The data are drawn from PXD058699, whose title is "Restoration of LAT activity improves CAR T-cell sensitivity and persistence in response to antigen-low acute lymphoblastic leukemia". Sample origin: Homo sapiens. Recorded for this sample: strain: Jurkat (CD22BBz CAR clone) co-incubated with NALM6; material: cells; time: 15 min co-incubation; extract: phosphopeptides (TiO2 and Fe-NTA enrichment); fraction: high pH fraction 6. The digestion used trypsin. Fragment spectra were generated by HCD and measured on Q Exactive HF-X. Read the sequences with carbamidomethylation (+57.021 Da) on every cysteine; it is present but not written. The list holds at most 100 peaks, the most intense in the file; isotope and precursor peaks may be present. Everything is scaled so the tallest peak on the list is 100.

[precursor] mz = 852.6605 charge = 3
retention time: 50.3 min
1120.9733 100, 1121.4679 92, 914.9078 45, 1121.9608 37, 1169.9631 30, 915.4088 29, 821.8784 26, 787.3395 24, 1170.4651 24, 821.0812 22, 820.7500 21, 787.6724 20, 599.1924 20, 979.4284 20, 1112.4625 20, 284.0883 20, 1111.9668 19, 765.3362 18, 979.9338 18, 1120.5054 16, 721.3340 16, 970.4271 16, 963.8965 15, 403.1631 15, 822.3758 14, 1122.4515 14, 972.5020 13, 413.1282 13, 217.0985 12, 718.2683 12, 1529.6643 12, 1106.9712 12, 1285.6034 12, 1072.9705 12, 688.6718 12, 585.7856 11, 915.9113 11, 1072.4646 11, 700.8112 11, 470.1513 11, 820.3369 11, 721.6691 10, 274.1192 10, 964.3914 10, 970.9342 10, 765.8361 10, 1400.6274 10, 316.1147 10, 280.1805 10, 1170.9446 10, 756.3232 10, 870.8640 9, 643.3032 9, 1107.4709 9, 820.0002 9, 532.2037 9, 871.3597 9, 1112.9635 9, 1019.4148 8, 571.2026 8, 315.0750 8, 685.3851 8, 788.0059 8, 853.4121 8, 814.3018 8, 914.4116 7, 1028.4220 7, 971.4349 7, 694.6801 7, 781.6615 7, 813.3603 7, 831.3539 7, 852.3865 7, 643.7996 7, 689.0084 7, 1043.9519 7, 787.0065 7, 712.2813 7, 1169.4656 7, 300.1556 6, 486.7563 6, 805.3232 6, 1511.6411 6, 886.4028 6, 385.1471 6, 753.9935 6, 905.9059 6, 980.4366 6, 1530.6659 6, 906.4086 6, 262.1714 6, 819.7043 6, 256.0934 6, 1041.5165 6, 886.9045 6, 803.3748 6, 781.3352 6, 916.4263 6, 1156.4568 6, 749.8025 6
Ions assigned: 914.91 is y16-98(2+), 915.41 is y16-98(2+) isotope, 821.88 is y14-98(2+), 979.43 is y17-98(2+), 765.34 is y13-98(2+), 979.93 is y17-98(2+) isotope, 963.90 is y16(2+), 403.16 is b4-98, 822.38 is y14-98(2+) isotope, 972.50 is y8, 217.10 is b2-98, 718.27 is b7-98, 1529.66 is y13-98, 1285.60 is y11-98, 1072.97 is y19-98(2+) isotope, 585.79 is y10-98(2+), 915.91 is y16-98(2+) 2nd isotope, 1072.46 is y19-98(2+), 700.81 is y12-98(2+), 820.34 is parent-98(3+) isotope, 274.12 is b3-98, 964.39 is y16(2+) isotope, 765.84 is y13-98(2+) isotope, 1400.63 is y12-98, 316.11 is internal-GEE, 280.18 is y2, 870.86 is y14(2+), 643.30 is y11-98(2+), 820.00 is parent-98(3+), 532.20 is b5-98, 871.36 is y14(2+) isotope, 1019.41 is y17-18(2+), 315.08 is b2, 685.39 is y5, 1028.42 is y17(2+), 831.35 is b8-98, 643.80 is y11-98(2+) isotope, 1043.95 is y18-98(2+), 300.16 is internal-GEI, 486.76 is y8(2+), 805.32 is y13-18(2+), 886.40 is y15-98(2+), 980.44 is y17-98(2+) 2nd isotope, 1530.67 is y13-98 isotope, 262.17 is y2-18, 1041.52 is y9-98, 886.90 is y15-98(2+) isotope, 749.80 is y12(2+)
Candidate peptides:
1) FS[Phospho]GEEGEIEDDES[Phospho]GTENR[Label:13C(6)]EEK[Label:2H(4)], 0.99
Modified residues: phosphorylation on S2, phosphorylation on S13, a heavy SILAC label on R18 and a SILAC label on K21; Monoisotopic mass: 2554.9507 Da; Precursor error: +3.5 ppm; Matched intensity: 41%; Cleavages seen: 8 of 20; Neutral mass: 2554.960 Da